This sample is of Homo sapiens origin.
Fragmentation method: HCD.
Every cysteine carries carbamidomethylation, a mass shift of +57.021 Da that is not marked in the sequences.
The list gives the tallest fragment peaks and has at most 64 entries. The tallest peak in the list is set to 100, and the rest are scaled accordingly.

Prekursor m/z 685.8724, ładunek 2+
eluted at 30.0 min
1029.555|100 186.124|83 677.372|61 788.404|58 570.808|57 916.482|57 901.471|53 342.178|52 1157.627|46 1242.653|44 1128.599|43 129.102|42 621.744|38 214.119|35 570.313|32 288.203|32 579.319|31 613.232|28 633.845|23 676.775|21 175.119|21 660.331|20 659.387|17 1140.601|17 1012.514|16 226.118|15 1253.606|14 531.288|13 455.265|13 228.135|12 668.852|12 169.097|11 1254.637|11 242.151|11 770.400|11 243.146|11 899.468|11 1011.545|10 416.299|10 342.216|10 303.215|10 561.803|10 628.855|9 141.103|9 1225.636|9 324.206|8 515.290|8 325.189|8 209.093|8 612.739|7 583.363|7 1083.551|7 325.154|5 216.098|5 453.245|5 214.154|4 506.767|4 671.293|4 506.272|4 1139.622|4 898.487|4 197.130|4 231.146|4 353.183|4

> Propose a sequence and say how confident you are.
  KNVQLQENEIR - 0.99

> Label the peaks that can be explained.
175.119 y1; 226.118 b2-NH3; 243.146 b2; 288.203 y2; 324.206 b3-H2O; 325.189 b3-NH3; 342.178 internal-NVQ; 342.216 b3; 453.245 b4-NH3; 455.265 internal-NVQL; 506.272 y8-H2O 2+; 531.288 y4; 583.363 b5; 660.331 y5; 677.372 prec-NH3 2+; 788.404 y6; 901.471 y7; 1012.514 y8-NH3; 1083.551 b9; 1128.599 y9; 1225.636 y10-NH3; 1242.653 y10

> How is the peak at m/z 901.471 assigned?
The ion y7 accounts for m/z 901.471: the last 7 residues (LQENEIR), charge 1+.

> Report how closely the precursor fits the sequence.
The error is -0.8 ppm, given a calculated m/z of 685.8730.

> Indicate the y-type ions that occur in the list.
y1, y2, y4, y5, y6, y7, y9 and y10.